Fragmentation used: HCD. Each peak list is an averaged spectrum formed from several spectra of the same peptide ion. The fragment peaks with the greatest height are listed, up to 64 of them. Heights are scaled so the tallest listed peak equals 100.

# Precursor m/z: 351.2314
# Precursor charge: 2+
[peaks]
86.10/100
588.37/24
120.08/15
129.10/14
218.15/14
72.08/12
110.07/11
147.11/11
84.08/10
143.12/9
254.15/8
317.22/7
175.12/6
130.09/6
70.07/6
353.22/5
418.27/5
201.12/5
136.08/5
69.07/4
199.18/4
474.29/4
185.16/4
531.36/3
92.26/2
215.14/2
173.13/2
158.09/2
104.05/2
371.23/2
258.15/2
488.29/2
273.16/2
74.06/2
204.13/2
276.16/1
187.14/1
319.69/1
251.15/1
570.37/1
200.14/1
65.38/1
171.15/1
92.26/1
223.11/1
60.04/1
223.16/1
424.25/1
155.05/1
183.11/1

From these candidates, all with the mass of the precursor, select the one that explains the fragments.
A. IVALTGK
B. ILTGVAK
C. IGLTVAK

The peptide is IGLTVAK (C). The b and y ion matches total 4 for A, 4 for B and 6 for C.

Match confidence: almost certain
Fragment ions:
  72.08 imm(V)
  74.06 imm(T)
  84.08 imm(K-NH3)
  86.10 imm(L/I)
  129.10 y1-H2O
  130.09 y1-NH3
  143.12 a2
  147.11 y1
  187.14 internal LT-CO
  200.14 y2-H2O
  201.12 y2-NH3
  215.14 internal LT
  218.15 y2
  317.22 y3
  371.23 internal GLTV
  418.27 y4
  531.36 y5
  570.37 y6-H2O
  588.37 y6